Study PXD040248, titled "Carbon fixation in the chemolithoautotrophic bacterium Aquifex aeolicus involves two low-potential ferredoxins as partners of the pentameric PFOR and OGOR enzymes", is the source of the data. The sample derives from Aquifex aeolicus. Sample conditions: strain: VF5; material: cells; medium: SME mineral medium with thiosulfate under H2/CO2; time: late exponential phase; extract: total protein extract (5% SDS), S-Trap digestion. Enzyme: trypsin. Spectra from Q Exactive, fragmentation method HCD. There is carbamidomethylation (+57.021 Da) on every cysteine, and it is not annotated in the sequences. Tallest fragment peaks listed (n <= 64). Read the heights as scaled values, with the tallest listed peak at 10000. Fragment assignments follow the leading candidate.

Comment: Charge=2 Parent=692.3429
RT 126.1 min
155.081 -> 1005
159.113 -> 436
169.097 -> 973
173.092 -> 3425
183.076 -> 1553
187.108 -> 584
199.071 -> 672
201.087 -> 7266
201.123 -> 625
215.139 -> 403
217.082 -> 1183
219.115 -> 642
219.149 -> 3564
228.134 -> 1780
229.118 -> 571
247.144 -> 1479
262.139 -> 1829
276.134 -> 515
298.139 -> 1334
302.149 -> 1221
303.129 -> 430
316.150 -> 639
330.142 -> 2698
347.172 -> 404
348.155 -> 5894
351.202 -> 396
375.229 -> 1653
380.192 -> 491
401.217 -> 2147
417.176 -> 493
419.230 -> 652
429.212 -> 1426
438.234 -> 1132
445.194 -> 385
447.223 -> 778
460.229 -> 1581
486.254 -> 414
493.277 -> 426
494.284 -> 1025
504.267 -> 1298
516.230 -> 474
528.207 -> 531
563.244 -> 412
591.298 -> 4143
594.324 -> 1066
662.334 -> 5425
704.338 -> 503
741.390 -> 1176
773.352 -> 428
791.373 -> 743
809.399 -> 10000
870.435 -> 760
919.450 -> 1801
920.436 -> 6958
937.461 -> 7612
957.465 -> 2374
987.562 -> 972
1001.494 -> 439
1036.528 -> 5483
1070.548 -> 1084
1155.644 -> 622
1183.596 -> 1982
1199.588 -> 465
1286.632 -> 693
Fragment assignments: y2 +DK = 262.139, y4 +EL = 504.267, y5 +S = 591.298, y6 +A = 662.334, y7 +F = 809.399, y8 +Q = 937.461, y9 +V = 1036.528, y10 +F = 1183.596, b2 +EA = 201.087, b3 +F = 348.155, b4 +V = 447.223, y4-H2O = 486.254, y8-H2O = 919.450, y8-NH3 = 920.436, y8-H2O++ = 460.229, b2-H2O = 183.076, b3-H2O = 330.142, b4-H2O = 429.212, b6-H2O = 704.338, a2 = 173.092, a4 = 419.230, internal SE-H2O = 199.071, internal LD-CO = 201.123, internal SE = 217.082, internal FV-CO = 219.149, internal VQ = 228.134, internal LD = 229.118, internal FV = 247.144, internal QF = 276.134, internal QFA = 347.172, internal SELD = 445.194
Peptide call: EAFVQFASELDK
Estimated probability: 99%
Modifications: none; Monoisotopic mass: 1382.6718 Da; Explained intensity: 75%; Protein match: ATP synthase subunit alpha (atpA, O66907); Protein positions: 394-405; Taxon: Aquifex aeolicus; Specificity: one end was not made by the enzyme